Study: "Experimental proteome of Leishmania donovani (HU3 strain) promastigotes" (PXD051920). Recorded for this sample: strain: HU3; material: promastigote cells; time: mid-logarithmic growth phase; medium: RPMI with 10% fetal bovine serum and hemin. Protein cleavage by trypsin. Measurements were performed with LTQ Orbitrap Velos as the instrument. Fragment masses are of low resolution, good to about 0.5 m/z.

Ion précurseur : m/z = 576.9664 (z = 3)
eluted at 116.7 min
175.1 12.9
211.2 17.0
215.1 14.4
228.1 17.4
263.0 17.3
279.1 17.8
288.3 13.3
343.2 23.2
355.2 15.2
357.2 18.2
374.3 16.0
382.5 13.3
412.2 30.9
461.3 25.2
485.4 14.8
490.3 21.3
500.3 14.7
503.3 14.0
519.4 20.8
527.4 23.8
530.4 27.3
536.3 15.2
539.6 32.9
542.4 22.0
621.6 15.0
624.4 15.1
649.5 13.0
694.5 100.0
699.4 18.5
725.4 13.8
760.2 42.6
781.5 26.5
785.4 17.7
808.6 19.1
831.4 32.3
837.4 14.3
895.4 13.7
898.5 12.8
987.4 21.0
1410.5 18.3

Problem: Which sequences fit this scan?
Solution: IPMQESVLHENYLR, near certain, 99%

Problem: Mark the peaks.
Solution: y11(2+) or y5 = 694.5, y12(2+) = 760.2, y13(3+) = 539.6, y6 = 831.4, y13(2+) = 808.6, b7 = 785.4, b2 = 211.2, y2 = 288.3, y1 = 175.1, b8 = 898.5